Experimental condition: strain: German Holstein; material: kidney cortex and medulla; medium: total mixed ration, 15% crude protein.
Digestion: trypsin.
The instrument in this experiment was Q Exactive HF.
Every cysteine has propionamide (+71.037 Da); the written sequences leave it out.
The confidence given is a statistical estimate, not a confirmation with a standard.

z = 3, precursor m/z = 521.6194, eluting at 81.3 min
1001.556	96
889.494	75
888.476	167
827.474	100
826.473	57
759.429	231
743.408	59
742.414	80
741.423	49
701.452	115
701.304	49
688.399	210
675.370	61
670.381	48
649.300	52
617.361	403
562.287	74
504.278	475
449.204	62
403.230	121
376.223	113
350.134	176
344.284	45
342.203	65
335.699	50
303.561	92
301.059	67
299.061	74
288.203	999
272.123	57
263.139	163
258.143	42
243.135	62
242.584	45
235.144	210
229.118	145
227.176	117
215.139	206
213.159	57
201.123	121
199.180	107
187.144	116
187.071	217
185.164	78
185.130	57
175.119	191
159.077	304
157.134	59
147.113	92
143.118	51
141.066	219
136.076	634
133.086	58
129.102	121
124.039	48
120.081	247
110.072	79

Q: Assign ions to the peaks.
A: 288.203 y2 | 136.076 imm Y | 504.278 y4 | 617.361 y5 | 159.077 a2 | 759.429 y7 | 187.071 b2 | 688.399 y6 | 235.144 YV-CO internal | 215.139 LT internal | 175.119 y1 | 350.134 b3 | 888.476 y8 | 263.139 YV internal | 229.118 DL internal | 201.123 DL-CO internal | 403.230 y3 | 227.176 LL internal | 187.144 LT-CO internal | 376.223 YVL internal | 199.180 LL-CO internal | 1001.556 y9 | 742.414 y7-NH3 | 185.164 VL-CO internal | 562.287 b5 | 243.135 LE internal | 449.204 b4 | 675.370 b6 | 157.134 AL-CO internal | 185.130 AL internal | 272.123 EAA internal | 213.159 VL internal | 335.699 y6-H2O++ | 741.423 y7-H2O | 670.381 y6-H2O

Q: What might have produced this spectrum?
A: GEYVLLEAALTDLR - 99%

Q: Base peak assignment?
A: m/z 288.203 = y2; the last 2 residues (LR), charge 1+.

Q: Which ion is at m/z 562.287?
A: m/z 562.287: b5, the first 5 residues (GEYVL), charge 1+.

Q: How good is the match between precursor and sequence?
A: The theoretical value, m/z 521.6190, yields a relative error of +0.8 ppm.

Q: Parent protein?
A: Sushi domain containing 2 (SUSD2, F1MSE7), residues 494 to 507.